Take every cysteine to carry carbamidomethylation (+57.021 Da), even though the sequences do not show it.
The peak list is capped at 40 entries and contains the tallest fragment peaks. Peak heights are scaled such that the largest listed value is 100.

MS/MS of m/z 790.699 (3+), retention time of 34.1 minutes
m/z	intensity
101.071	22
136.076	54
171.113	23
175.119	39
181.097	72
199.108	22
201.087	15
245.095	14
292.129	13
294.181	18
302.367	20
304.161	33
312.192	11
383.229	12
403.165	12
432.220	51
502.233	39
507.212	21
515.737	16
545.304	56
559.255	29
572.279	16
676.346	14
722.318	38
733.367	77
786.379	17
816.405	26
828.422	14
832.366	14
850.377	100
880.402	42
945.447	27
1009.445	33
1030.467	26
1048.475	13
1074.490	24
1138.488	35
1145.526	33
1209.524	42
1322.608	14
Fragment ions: Imm-Q = 101.071, Imm-Y = 136.076, int AV = 171.113, y1 = 175.119, b2-CH4SO = 181.097, int PT = 199.108, int AE = 201.087, b2 = 245.095, int YQ = 292.129, int PTL-H2O = 294.181, y2 = 304.161, int PTL = 312.192, int PTLA = 383.229, b4 = 403.165, y3 = 432.220, b5 = 502.233, y4 = 545.304, b6 = 559.255, y5 = 676.346, b7 = 722.318, y6 = 733.367, b8-CH4SO = 786.379, y7-CH4SO = 816.405, b8-H2O = 832.366, b8 = 850.377, y7 = 880.402, y8-CH4SO = 945.447, y8 = 1009.445, b10-H2O = 1030.467, b10 = 1048.475, y9-CH4SO = 1074.490, y9 = 1138.488, y10-CH4SO = 1145.526, y10 = 1209.524, y11 = 1322.608
Best candidate: M[+15.9949]PSAVGYQPTLAEEM[+15.9949]GMLQER
Reliability: 0.99
Modifications: oxidation on M1 and oxidation on M15 | Chemical formula: C99H160N26O35S3 | Calculated mass: 2369.0702 Da | Explained intensity: 93% | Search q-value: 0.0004 | Organism: Legionella pneumophila | Neutral mass: 2369.075 Da | Residues whose order the peaks leave open: M1-P2, S3-A4, P9-T10

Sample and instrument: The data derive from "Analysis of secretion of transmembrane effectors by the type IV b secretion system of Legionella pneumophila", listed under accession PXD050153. The sample analysed here came from Legionella pneumophila. Protease: trypsin. How were the spectra acquired? On Q Exactive, using HCD.